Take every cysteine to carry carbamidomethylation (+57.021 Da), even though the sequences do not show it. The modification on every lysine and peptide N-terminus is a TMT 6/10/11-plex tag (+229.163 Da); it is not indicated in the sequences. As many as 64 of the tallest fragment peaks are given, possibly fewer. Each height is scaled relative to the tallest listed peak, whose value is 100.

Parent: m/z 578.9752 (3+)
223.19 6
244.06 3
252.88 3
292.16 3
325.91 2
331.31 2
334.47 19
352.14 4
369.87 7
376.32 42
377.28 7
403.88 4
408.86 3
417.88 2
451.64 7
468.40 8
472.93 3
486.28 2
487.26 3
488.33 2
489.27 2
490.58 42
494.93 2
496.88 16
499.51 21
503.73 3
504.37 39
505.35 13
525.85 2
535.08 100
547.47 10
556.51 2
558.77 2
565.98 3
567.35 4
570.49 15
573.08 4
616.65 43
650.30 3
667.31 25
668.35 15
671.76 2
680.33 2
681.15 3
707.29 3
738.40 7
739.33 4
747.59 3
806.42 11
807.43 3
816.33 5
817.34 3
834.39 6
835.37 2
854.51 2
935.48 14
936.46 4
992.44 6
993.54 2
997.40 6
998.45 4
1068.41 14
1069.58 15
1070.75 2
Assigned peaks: 331.31 b1; 334.47 y3++; 376.32 y1; 377.28 y1 isotope; 487.26 y2-NH3; 490.58 b7-H2O++; 494.93 y6++; 499.51 b7++; 504.37 y2; 505.35 y2 isotope; 535.08 b8++; 616.65 b9++; 650.30 y3-NH3; 667.31 y3; 738.40 y4; 739.33 y4 isotope; 806.42 a6; 816.33 b6-H2O; 817.34 b6-H2O isotope; 834.39 b6; 835.37 b6 isotope; 997.40 b7; 998.45 b7 isotope; 1068.41 b8
Best match: TPGDFSYAYQK
Probability correct: 99%
PTMs: only the fixed ones
Precursor error: +0.4 ppm
Matched intensity: 68%
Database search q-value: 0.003
From protein: Microtubule-associated protein 1B (MAP1B, P46821)
Organism: Homo sapiens
Stretches of unproven order: P2-F5

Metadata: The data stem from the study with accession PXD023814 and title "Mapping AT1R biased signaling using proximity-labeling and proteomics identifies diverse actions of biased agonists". Sample origin: Homo sapiens. Sample details: material: cells (streptavidin-enriched proximity-labeled proteins); genotype: doxycycline-inducible AT1R-APEX overexpression; extract: biotin-streptavidin enrichment; method: TMT multiplexed labeling, Orbitrap. The proteins were cleaved with trypsin. Ion dissociation was performed by CID. Fragment tolerance: 0.5 m/z.